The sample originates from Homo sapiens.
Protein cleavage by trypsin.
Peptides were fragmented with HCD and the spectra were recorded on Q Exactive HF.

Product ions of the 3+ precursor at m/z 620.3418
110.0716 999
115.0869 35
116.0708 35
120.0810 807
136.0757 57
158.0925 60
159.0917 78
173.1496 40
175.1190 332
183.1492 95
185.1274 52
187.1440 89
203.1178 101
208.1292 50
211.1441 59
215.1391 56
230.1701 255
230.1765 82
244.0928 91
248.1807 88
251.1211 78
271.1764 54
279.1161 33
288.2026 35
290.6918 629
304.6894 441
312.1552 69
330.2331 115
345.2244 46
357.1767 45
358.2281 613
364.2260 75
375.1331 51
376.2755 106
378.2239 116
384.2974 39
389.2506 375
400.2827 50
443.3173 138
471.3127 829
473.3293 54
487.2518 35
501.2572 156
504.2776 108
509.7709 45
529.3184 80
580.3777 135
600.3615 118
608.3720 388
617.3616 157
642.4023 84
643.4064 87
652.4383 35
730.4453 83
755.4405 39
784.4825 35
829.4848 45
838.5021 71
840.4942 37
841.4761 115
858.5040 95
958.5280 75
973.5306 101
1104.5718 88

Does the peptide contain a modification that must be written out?
Yes. Modification list: a TMT 6/10/11-plex tag on the N-terminus.

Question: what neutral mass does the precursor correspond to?
M = (m/z − 1.00728) × 3 = 1858.004 Da.

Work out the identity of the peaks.
175.12 (y1 +R), 288.20 (y2 +I), 389.25 (y3 +T), 504.28 (y4 +D), 617.36 (y5 +L), 730.45 (y6 +L), 858.50 (y7 +Q), 973.53 (y8 +D), 1104.57 (y9 +M), 358.23 (b1 +(tmt)-Q), 471.31 (b2 +L), 608.37 (b3 +H), 304.69 (b3++), 755.44 (b4 +F), 378.22 (b4++), 501.26 (b6++ +MD), 158.09 (y1-NH3), 271.18 (y2-NH3), 487.25 (y4-NH3), 840.49 (y7-H2O), 841.48 (y7-NH3), 330.23 (a1), 443.32 (a2), 580.38 (a3), 187.14 (internal-TI-CO), 215.14 (internal-TI), 244.09 (internal-DQ), 251.12 (internal-FM-CO), 279.12 (internal-FM), 357.18 (internal-DQL), 375.13 (internal-MDQ), 110.07 (H immonium), 120.08 (F immonium), 230.17 (whole tag)

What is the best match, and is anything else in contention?
(tmt)-QLHFMDQLLDTIR
Estimated confidence: 0.99

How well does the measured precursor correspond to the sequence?
Compared with the calculated m/z (620.3397), the error amounts to +3.3 ppm.

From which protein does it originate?
HAUS augmin-like complex subunit 7 (HAUS7, Q99871), residues 126 to 138.

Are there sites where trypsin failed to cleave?
Count: 0.

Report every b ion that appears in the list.
b1, b2, b3, b4 and b6.